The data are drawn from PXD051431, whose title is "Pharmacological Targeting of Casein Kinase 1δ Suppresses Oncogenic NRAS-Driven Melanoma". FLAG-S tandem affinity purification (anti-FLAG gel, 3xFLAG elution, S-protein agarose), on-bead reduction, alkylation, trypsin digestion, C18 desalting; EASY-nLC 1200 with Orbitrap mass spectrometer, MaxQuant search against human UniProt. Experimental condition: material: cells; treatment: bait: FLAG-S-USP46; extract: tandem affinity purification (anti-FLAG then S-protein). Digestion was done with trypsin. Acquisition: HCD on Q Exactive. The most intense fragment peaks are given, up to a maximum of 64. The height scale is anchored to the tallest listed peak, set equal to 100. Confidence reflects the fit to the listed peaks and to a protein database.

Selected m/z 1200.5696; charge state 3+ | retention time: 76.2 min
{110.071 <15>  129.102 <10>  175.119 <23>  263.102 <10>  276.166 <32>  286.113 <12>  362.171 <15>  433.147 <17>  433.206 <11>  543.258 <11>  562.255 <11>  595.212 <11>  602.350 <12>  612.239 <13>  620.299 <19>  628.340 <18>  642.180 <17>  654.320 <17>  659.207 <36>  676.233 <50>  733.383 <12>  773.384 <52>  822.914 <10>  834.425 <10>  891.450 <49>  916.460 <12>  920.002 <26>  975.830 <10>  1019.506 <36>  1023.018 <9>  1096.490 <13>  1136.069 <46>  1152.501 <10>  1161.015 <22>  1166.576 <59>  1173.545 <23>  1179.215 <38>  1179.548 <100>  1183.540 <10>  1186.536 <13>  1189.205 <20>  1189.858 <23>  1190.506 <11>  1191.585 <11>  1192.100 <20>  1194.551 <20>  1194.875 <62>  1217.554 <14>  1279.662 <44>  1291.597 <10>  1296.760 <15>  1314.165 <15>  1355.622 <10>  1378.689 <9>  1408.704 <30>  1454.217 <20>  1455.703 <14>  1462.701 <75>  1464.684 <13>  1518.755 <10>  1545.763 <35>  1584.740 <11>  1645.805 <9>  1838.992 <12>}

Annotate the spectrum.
{"110.071": "imm H", "175.119": "y1", "276.166": "y2", "286.113": "b3", "433.147": "b4", "612.239": "b6-CH4SO", "620.299": "y5", "654.320": "int. PAENNK", "659.207": "b6-NH3", "676.233": "b6", "733.383": "y6", "773.384": "y13++", "822.914": "y14++", "834.425": "y7", "891.450": "y8", "1019.506": "y9", "1023.018": "y17++", "1096.490": "b19++", "1136.069": "y19++", "1152.501": "b20-NH3++", "1161.015": "b20++", "1166.576": "y10", "1194.551": "prec-H2O+++", "1194.875": "prec-NH3+++", "1217.554": "b21++", "1279.662": "y11", "1314.165": "y22++", "1378.689": "y23++", "1408.704": "y12", "1454.217": "y25-NH3++", "1545.763": "y13"}

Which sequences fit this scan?
NGNM[+15.9949]NEPAENNKPELTWVHEIFQGTLTNETR 99%

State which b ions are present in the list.
b3, b4, b6, b19, b20 and b21.

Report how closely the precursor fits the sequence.
Taking 1200.5655 as the calculated m/z, the error equals +3.4 ppm.